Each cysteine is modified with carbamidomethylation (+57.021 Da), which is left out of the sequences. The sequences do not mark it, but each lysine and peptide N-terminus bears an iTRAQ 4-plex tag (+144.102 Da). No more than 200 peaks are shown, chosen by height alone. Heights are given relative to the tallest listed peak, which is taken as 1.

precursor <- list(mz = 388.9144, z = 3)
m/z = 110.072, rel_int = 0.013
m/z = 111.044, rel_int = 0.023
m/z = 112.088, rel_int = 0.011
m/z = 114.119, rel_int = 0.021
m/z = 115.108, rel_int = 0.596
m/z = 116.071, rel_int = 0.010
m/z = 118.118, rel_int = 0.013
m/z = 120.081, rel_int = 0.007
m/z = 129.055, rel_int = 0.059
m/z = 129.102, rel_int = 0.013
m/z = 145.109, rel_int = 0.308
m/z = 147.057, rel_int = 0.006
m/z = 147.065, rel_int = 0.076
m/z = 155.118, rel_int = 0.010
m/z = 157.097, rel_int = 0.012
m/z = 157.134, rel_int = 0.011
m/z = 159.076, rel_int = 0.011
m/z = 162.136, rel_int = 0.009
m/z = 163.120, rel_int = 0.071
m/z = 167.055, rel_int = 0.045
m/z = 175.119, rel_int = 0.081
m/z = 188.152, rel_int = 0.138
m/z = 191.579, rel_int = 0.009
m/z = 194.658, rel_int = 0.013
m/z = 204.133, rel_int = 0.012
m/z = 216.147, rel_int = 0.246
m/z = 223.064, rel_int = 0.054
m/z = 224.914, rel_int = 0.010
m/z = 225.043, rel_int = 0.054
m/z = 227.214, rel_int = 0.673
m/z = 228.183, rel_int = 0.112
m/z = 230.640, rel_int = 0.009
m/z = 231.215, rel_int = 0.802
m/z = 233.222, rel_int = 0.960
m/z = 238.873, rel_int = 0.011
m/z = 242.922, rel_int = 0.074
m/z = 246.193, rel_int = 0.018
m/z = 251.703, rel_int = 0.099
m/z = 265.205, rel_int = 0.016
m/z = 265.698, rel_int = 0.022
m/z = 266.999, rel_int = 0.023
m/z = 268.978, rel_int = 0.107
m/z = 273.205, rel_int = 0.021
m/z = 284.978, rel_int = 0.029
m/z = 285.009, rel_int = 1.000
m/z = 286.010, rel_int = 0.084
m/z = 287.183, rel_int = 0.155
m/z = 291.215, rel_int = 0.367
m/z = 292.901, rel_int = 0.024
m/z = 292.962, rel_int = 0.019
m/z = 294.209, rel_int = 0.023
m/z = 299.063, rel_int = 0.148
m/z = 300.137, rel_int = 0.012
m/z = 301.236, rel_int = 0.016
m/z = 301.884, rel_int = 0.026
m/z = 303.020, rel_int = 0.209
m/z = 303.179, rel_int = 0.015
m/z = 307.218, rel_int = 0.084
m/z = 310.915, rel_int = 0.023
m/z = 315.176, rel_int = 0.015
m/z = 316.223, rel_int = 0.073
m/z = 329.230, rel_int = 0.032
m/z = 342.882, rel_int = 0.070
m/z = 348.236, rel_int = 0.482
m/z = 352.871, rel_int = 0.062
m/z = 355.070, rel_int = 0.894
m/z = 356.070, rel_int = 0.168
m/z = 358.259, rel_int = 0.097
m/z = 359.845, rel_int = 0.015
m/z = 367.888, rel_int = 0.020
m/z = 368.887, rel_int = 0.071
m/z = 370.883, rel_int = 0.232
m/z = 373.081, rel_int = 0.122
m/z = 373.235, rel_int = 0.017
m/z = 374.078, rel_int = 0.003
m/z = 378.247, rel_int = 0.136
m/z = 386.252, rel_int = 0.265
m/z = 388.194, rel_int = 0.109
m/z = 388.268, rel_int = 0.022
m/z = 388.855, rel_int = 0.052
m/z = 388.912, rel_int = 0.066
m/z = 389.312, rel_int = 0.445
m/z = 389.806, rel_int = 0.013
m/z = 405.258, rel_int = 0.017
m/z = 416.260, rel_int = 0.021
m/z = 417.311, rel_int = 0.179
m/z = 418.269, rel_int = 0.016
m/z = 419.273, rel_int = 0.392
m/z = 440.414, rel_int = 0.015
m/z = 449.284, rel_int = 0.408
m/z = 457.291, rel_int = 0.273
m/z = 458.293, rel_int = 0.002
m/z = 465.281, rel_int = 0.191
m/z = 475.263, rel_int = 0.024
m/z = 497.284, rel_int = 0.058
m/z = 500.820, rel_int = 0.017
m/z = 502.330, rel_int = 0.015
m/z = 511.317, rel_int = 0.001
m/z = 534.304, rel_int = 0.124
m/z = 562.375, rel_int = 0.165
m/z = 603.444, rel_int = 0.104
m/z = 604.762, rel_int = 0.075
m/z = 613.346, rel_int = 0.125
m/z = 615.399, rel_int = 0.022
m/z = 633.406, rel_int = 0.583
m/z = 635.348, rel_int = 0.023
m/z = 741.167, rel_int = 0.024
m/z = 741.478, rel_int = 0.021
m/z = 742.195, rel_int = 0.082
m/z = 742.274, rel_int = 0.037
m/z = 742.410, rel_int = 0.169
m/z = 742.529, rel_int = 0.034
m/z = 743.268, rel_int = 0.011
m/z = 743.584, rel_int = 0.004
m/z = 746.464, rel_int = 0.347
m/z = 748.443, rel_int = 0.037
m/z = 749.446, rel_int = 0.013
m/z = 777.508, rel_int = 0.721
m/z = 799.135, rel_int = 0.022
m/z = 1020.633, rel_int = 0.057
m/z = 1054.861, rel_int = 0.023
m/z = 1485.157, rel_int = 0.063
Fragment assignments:
291.215 y1 +K
348.236 y2 +G
419.273 y3 +A
534.304 y4 +D
635.348 y5 +T
417.311 b1 +K
265.698 b2²⁺ +L
316.223 b3²⁺ +T
746.464 b4 +D
273.205 y1-H2O
307.218 b3-H2O²⁺
603.444 a3
388.912 p³⁺
145.109 whole tag
114.119 reporter ion
115.108 reporter ion
Best hit: KLTDAGK
ID confidence: about even
Next best: KITDAGK, about even
Leucine and isoleucine cannot be told apart here.
Neutral mass: 1163.721 Da

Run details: Taxon: Neisseria gonorrhoeae. The sample: material: cells; medium: GC agar; time: 20 h growth; extract: whole-cell lysate, tryptic peptides; itraq channels: reference strain ATCC 49226 (114) and three cephalosporin-resistant clinical isolates (115, 116, 117). The proteins had been digested by trypsin. The data come from Q Exactive.